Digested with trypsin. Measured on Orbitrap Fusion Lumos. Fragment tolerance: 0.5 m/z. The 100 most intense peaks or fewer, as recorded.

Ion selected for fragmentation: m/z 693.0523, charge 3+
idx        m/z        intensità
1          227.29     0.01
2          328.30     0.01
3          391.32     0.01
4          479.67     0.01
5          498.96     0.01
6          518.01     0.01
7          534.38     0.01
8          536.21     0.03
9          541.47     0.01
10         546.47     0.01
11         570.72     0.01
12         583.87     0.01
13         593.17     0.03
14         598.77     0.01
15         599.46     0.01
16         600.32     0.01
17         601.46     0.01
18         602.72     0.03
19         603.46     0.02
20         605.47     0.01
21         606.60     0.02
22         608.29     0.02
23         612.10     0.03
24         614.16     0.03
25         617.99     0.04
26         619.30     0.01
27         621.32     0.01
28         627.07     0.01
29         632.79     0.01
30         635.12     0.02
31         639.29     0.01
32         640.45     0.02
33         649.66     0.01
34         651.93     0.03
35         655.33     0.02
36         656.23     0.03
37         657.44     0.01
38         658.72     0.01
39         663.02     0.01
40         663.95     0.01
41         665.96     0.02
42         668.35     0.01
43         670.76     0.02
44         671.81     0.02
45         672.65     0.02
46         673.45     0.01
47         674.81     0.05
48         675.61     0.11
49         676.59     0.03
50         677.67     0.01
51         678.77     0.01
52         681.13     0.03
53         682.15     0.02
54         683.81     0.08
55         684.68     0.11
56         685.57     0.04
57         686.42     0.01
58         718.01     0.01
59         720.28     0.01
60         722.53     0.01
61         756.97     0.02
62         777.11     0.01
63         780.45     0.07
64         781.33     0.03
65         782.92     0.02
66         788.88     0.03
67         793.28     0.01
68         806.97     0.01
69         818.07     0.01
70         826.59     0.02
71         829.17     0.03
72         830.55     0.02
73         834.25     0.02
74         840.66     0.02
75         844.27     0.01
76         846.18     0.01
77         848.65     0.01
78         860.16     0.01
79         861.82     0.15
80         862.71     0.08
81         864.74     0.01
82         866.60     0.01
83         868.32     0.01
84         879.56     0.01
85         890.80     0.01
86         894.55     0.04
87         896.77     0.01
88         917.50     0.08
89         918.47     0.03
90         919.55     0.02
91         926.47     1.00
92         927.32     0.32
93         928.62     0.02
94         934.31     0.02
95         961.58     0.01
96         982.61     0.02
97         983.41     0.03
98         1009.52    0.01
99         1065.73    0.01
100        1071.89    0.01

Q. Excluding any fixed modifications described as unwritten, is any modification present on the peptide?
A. Yes; oxidation on M6.

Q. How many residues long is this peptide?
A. The peptide is 17 residues long.

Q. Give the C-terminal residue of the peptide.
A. It is lysine (K).

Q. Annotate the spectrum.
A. 861.82 y14++, 894.55 b7, 926.47 y15++, 982.61 y16++

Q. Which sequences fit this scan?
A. LIEYDM[+15.9949]LLLNHFLSVLK
ID confidence: 99%

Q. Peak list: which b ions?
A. b7.

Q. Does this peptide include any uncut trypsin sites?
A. None.

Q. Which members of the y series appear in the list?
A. y14, y15 and y16.